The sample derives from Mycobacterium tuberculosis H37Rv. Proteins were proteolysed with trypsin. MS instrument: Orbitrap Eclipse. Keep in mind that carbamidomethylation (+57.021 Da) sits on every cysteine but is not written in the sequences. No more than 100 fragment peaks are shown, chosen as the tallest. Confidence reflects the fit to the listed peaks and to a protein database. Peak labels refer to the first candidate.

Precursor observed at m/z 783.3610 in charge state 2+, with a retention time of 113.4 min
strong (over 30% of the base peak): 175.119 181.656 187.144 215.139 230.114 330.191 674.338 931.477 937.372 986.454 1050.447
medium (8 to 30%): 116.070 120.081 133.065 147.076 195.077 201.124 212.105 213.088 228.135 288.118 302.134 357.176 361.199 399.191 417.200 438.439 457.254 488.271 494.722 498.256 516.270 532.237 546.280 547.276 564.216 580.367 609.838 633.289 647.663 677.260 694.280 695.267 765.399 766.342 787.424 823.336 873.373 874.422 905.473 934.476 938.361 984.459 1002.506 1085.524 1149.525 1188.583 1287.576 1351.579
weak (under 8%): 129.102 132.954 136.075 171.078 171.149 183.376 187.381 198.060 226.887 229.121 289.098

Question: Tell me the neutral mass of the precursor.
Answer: Taking the proton mass 1.00728 off the m/z and then multiplying by 2 gives 1564.707 Da.

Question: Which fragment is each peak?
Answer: a2+ 187.144; y7+ 937.372; b2+ 215.139; y8+ 1050.447; y8-CH4SO+ 986.454; y7-CH4SO+ 873.373; y11+ 1351.579; y11-CH4SO+ 1287.576; y9-CH4SO+ 1085.524; b4+ 417.200; internal LNE 357.176; y5+ 694.280; internal SDV 302.134; y9+ 1149.525; y1+ 147.076; a5+ 488.271; b4-H2O+ 399.191; y5-NH3+ 677.260; y6+ 823.336; b5-H2O+ 498.256; b5+ 516.270

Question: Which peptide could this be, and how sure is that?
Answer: TLSDVLNEM[Oxidation]RDEQ [99%]

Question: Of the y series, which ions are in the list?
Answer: y1, y5, y6, y7, y8, y9 and y11.

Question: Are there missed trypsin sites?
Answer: 1 left uncut: after R10.